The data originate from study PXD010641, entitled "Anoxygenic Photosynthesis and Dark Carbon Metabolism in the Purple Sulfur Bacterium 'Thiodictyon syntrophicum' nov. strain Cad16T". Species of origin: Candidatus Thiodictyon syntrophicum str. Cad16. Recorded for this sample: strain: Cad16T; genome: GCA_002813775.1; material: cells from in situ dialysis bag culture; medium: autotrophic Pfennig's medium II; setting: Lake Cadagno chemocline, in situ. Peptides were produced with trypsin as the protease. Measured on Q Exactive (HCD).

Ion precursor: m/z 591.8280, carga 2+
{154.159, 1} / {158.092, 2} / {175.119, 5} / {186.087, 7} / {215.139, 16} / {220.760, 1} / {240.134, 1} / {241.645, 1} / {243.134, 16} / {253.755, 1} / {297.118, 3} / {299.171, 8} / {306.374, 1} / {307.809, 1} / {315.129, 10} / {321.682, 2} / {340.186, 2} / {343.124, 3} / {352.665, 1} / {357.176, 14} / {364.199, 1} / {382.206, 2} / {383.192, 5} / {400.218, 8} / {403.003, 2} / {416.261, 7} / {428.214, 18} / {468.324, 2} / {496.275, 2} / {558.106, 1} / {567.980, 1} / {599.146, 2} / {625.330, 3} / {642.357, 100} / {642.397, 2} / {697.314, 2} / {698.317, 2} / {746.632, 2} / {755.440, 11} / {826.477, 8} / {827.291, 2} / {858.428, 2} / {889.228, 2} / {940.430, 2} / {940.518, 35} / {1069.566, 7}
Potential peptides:
  IENAIPELQR: confident, 99%
Elemental formula: C51H87N15O17 | Theoretical neutral mass: 1181.6404 Da | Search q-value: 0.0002 | Protein match: Glycine cleavage system transcriptional repressor (THSYN_07420, A0A2K8U5C8) | Taxon: Candidatus Thiodictyon | Precursor neutral mass: 1181.641 Da | Residues whose order the peaks leave open: P6-E7, L8-Q9
Assigned peaks: y1-17 (158.09) | y1 (175.12) | int NA (186.09) | a2 (215.14) | b2 (243.13) | int ENA-18 (297.12) | int NAI (299.17) | int ENA (315.13) | y5(2+) (321.68) | int IPE (340.19) | b3 (357.18) | a4 (400.22) | y3 (416.26) | b4 (428.21) | y5-17 (625.33) | y5 (642.36) | y6 (755.44) | y7 (826.48) | y8 (940.52) | y9 (1069.57)